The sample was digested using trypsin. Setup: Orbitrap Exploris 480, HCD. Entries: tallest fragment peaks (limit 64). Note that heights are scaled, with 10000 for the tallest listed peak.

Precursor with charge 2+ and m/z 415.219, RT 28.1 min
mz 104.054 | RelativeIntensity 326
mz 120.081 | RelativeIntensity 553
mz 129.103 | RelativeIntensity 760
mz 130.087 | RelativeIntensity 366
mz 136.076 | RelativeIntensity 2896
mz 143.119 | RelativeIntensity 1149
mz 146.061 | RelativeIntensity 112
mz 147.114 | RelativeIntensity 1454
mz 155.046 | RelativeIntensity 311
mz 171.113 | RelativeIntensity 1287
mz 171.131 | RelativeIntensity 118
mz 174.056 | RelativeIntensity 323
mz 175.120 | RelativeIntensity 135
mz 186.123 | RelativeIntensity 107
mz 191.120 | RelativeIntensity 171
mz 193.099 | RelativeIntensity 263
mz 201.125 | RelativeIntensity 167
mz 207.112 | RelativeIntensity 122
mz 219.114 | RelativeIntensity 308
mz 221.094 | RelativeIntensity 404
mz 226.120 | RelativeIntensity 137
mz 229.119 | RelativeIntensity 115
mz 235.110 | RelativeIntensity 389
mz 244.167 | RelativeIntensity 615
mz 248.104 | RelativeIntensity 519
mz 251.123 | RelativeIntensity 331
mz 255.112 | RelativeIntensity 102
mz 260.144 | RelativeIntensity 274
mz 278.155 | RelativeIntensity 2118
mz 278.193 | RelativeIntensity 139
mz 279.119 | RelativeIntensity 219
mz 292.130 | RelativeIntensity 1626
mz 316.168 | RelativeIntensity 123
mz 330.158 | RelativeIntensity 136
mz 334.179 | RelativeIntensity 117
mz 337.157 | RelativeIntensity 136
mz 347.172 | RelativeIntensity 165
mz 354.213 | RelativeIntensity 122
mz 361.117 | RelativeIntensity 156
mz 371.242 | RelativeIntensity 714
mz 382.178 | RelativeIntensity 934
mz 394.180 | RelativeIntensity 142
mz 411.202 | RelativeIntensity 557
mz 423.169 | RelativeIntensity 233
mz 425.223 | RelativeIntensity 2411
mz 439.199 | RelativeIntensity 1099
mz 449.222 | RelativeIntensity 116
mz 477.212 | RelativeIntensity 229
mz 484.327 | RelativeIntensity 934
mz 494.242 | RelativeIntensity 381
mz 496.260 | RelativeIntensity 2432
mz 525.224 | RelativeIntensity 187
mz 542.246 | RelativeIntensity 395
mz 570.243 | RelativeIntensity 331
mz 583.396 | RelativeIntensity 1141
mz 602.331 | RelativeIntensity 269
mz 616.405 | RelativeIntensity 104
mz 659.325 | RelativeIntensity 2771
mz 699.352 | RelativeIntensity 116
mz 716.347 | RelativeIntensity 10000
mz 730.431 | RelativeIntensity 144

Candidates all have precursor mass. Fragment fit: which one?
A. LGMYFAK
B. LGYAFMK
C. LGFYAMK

Select B (LGYAFMK). For the b and y ions, the match counts are 4 for A, 8 for B and 5 for C.

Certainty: 99%
Peak labels:
* 716.35 = y6
* 136.08 = imm. Y
* 659.33 = y5
* 496.26 = y4
* 425.22 = y3
* 278.16 = y2
* 292.13 = internal-GYA
* 147.11 = y1
* 171.11 = b2
* 143.12 = a2
* 439.20 = internal-GYAF
* 382.18 = internal-YAF
* 129.10 = y1-H2O
* 120.08 = imm. F
* 221.09 = internal-GY
* 235.11 = internal-YA
* 130.09 = y1-NH3
* 251.12 = internal-FM-CO
* 104.05 = imm. M
* 219.11 = internal-AF
* 260.14 = y2-H2O
* 193.10 = internal-GY-CO
* 279.12 = internal-FM
* 191.12 = internal-AF-CO
* 316.17 = b3-H2O
* 207.11 = internal-YA-CO
* 334.18 = b3